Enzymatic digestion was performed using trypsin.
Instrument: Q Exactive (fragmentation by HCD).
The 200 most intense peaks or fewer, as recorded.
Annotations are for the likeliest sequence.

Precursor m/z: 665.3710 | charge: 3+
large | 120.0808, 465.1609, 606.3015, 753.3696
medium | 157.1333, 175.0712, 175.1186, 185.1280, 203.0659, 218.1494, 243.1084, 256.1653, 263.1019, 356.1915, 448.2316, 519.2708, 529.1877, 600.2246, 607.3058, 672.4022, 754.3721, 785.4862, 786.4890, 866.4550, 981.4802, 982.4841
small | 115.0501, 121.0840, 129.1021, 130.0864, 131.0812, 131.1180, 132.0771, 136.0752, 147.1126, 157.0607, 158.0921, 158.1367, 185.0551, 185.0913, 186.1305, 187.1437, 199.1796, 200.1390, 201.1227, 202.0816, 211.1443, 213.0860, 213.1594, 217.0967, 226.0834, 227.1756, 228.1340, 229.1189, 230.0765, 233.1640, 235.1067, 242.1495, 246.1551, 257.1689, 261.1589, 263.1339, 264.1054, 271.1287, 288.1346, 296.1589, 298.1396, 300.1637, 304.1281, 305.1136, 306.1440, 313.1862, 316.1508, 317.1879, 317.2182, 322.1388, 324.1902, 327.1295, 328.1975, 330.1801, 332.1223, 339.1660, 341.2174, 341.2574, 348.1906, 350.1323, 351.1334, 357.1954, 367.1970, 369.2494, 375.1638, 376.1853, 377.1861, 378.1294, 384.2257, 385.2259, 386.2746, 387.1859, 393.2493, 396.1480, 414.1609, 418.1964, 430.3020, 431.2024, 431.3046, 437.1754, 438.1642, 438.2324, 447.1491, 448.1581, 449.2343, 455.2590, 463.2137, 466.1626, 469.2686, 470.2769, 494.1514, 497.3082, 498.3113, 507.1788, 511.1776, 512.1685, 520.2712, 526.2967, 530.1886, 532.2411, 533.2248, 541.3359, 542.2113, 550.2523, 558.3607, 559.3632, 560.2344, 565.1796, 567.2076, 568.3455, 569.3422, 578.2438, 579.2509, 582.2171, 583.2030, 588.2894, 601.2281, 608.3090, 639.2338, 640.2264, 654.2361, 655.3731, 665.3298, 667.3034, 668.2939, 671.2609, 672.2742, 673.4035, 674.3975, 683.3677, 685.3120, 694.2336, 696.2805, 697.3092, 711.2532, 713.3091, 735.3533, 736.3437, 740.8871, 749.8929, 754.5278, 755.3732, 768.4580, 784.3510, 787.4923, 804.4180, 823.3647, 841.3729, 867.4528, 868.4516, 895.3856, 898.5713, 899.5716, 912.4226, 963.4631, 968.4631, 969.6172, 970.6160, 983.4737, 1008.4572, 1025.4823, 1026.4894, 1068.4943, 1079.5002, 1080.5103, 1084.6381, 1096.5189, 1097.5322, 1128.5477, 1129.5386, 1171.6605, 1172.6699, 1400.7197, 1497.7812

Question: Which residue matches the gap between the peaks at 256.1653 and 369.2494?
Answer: Subtraction gives 113.0841, which matches the residue mass of leucine or isoleucine (L/I) (113.0841).

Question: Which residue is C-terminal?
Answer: Lysine, K.

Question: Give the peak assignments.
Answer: 147.1126 y1, 218.1494 y2, 317.2182 y3, 430.3020 y4, 558.3607 y5, 672.4022 y6, 785.4862 y7, 393.2493 y7++, 898.5713 y8, 969.6172 y9, 1084.6381 y10, 1171.6605 y11, 1497.7812 y14, 185.1280 b2, 256.1653 b3, 369.2494 b4, 497.3082 b5, 1025.4823 b10, 1096.5189 b11, 129.1021 y1-H2O, 130.0864 y1-NH3, 200.1390 y2-H2O, 201.1227 y2-NH3, 541.3359 y5-NH3, 655.3731 y6-NH3, 768.4580 y7-NH3, 740.8871 y14-NH3++, 804.4180 y15-H2O++, 1008.4572 b10-NH3, 1079.5002 b11-NH3, 157.1333 a2, 341.2574 a4, 313.1862 internal ALQ, 327.1295 internal PDN, 341.2174 internal IIN, 356.1915 internal INQ, 387.1859 internal SDAI, 414.1609 internal PDNS, 455.2590 internal NQLV, 529.1877 internal PDNSD, 600.2246 internal PDNSDA, 158.1367 a2 isotope, 186.1305 b2 isotope, 257.1689 b3 isotope, 357.1954 internal INQ isotope, 431.3046 y4 isotope, 498.3113 b5 isotope, 530.1886 internal PDNSD isotope, 559.3632 y5 isotope, 601.2281 internal PDNSDA isotope, 673.4035 y6 isotope, 786.4890 y7 isotope, 787.4923 y7 2nd isotope, 899.5716 y8 isotope, 970.6160 y9 isotope, 1026.4894 b10 isotope, 1080.5103 b11-NH3 isotope, 1172.6699 y11 isotope

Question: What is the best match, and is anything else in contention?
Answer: ALALQPDNSDAIINQLVAK
Chance of being right: 0.99

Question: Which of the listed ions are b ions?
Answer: b2, b3, b4, b5, b10 and b11.

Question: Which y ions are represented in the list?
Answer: y1, y2, y3, y4, y5, y6, y7, y8, y9, y10, y11 and y14.

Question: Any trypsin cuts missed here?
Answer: No missed sites.